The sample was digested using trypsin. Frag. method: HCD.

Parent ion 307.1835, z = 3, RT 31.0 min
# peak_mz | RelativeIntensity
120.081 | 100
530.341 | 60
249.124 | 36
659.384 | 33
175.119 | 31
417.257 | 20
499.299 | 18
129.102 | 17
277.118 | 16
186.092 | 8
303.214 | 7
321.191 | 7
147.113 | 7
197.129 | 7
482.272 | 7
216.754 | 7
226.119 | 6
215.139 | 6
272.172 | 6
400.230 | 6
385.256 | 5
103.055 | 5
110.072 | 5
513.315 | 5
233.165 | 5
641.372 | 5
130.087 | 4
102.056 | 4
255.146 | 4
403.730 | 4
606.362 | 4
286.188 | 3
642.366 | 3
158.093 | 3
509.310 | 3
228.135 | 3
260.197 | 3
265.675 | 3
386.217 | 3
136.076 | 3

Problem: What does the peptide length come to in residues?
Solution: Residues: 7.

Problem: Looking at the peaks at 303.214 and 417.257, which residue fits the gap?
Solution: For a gap of 114.043, the match is asparagine (N), with residue mass 114.043.

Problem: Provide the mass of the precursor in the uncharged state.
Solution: Neutral mass: 918.529 Da; formula: (m/z − 1.00728) × 3.

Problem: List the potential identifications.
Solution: IFELNKR (90%); or IFRIENK (5%)

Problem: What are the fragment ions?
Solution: 102.056 (imm(E)); 120.081 (imm(F)); 158.093 (y1-NH3); 175.119 (y1); 228.135 (int. LN); 233.165 (a2); 249.124 (int. FE-CO); 265.675 (y4 2+); 277.118 (int. FE); 286.188 (y2-NH3); 303.214 (y2); 321.191 (y5-H2O 2+); 400.230 (y3-NH3); 403.730 (y6 2+); 417.257 (y3); 513.315 (y4-NH3); 530.341 (y4); 641.372 (y5-H2O); 659.384 (y5)

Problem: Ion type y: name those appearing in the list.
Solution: y1, y2, y3, y4, y5 and y6.